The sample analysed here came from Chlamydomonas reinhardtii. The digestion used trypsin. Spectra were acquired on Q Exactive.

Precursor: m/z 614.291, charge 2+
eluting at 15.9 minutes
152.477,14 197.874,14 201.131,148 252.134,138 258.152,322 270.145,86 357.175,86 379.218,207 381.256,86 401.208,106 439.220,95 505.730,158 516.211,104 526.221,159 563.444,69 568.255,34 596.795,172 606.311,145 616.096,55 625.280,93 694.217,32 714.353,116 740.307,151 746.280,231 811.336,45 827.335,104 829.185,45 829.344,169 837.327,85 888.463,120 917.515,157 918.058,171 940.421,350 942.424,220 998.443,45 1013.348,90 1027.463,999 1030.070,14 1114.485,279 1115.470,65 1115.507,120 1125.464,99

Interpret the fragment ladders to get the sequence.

The precursor's neutral mass is 1226.567 Da, given m/z 614.291 and charge 2+.

y series, C-terminal residue first, counted from water plus a proton (19.018):
y(n) 439.220: +420.202 = a stretch of undetermined residues
y(n) 568.255: +129.035 = E
y(n) 625.280: +57.025 = G
y(n) 740.307: +115.027 = D
y(n) 827.335: +87.028 = S
y(n) 940.421: +113.086 = L/I
y(n) 1027.463: +87.042 = S
y(n) 1114.485: +87.022 = S
Gap from the last y ion to MH+: 113.09 = L/I

Together the steps give LSSLSDGE[gap 420.202], with each open stretch written as its mass. Each L may be isoleucine.

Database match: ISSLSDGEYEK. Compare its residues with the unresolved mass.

420.202 Da is YEK, whose residues add up to 420.201.
Whole peptide: calculated 1226.567 Da, measured 1226.567.

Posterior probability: 0.99
Assignments: 270.15 -> b3-H2O+; 439.22 -> y3+; 568.26 -> y4+; 625.28 -> y5+; 740.31 -> y6+; 827.34 -> y7+; 940.42 -> y8+; 1027.46 -> y9+; 1114.49 -> y10+